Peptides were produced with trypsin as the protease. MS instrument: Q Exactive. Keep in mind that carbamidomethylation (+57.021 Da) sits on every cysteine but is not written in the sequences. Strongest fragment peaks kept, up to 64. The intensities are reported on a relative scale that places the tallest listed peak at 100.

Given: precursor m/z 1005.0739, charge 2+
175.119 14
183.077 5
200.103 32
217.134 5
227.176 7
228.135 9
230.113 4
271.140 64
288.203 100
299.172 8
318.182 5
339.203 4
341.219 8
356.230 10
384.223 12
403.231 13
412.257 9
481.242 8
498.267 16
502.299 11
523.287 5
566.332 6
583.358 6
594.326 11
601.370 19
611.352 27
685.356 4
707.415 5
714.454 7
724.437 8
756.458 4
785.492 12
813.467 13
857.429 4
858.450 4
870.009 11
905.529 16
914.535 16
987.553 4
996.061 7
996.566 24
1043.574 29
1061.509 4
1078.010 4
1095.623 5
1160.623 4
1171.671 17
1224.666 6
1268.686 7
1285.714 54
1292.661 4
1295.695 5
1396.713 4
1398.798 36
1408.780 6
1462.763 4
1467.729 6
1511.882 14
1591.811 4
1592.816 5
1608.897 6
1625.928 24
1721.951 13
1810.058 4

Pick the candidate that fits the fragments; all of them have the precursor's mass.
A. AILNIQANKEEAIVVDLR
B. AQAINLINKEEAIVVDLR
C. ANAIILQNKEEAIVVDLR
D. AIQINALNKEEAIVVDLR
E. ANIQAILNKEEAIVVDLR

It is B, AQAINLINKEEAIVVDLR. Matched fragment ions of the b and y series: 18 for A, 29 for B, 18 for C, 19 for D and 23 for E.

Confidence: very strong
Peak labels:
175.119,y1
288.203,y2
403.231,y3
502.299,y4
601.370,y5
714.454,y6
785.492,y7
914.535,y8
1043.574,y9
1171.671,y10
1285.714,y11
1398.798,y12
1511.882,y13
1625.928,y14
813.467,y14++
870.009,y15++
1810.058,y16
905.529,y16++
200.103,b2
271.140,b3
384.223,b4
498.267,b5
611.352,b6
724.437,b7
1095.623,b10
1224.666,b11
1295.695,b12
1408.780,b13
1721.951,b16
583.358,y5-H2O
1268.686,y11-NH3
1608.897,y14-NH3
183.077,b2-NH3
481.242,b5-NH3
594.326,b6-NH3
707.415,b7-NH3
356.230,a4
996.061,p-H2O++
996.566,p-NH3++
227.176,LI internal
228.135,IN internal
299.172,AIN internal
341.219,INL internal
412.257,AINL internal